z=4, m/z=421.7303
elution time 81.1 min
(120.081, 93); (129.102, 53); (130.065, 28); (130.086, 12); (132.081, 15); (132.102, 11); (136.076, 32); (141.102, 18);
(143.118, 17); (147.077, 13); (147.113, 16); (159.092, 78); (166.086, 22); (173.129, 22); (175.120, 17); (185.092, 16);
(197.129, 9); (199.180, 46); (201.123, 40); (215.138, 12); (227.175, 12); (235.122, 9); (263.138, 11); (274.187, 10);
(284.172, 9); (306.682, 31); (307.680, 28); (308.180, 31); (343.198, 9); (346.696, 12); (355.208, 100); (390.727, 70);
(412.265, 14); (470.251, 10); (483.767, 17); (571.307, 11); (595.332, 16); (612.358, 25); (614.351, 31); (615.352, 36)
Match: DIKVDFWAPPSRPR, good
PTMs: none | Chemical formula: C78H118N22O20 | Theoretical neutral mass: 1682.8893 Da | Precursor mass error: +1.7 ppm | Intensity explained: 50% | Bond coverage: 6 of 13 | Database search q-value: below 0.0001 | Taxon: Nematostella vectensis | Precursor neutral mass: 1682.892 Da
Fragment assignments:
mz,ion
120.08,immonium F
159.09,immonium W
175.12,y1
185.09,internal-PS
201.12,a2
306.68,y5^2
343.20,internal-KVD
346.70,y6-NH3^2
355.21,y6^2
390.73,y7^2
483.77,y8^2
571.31,b5
595.33,y5-NH3
612.36,y5

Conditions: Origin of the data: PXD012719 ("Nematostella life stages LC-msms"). The sample is from Nematostella vectensis. Proteins were digested with trypsin. Spectra were recorded on Q Exactive using HCD fragmentation.